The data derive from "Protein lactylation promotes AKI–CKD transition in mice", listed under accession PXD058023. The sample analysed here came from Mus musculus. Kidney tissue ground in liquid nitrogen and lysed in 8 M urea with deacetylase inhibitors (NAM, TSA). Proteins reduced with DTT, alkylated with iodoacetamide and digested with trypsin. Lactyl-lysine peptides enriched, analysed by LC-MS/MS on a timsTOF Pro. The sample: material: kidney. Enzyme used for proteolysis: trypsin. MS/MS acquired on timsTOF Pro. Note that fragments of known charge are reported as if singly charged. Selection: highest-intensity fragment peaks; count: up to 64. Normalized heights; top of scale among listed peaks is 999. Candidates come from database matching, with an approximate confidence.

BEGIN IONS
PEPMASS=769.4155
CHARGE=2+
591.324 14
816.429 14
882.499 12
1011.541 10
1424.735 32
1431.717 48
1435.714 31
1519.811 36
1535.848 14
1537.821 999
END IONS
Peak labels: 882.499 (y7), 1011.541 (y8), 591.324 (y10++), 1424.735 (y12), 1537.821 (precursor)
Ranked matches:
1) INEGLEHLAK[hydroxyisobutyryl]AEK (30%)
2) INEGLEHLAKAEK[hydroxyisobutyryl] (5%)
The peaks do not settle the modification site.
Observed mass: 1536.816 Da